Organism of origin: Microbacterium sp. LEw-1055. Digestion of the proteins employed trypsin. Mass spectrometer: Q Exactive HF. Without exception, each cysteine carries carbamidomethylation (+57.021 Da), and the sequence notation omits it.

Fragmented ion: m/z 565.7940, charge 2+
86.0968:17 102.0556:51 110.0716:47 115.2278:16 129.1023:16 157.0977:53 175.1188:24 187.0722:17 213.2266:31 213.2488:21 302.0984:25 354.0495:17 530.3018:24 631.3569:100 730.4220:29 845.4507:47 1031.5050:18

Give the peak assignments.
102.0556 Imm-E; 129.1023 a2; 157.0977 b2; 175.1188 y1; 187.0722 int GE; 302.0984 int GED; 530.3018 y5; 631.3569 y6; 730.4220 y7; 845.4507 y8; 1031.5050 y10

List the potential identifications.
#1 VGEDVTANAVR [very high]

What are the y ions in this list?
y1, y5, y6, y7, y8 and y10.

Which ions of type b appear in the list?
b2.

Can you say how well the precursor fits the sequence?
Expected m/z 565.7937; deviation +0.6 ppm.

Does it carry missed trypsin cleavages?
No missed cleavages.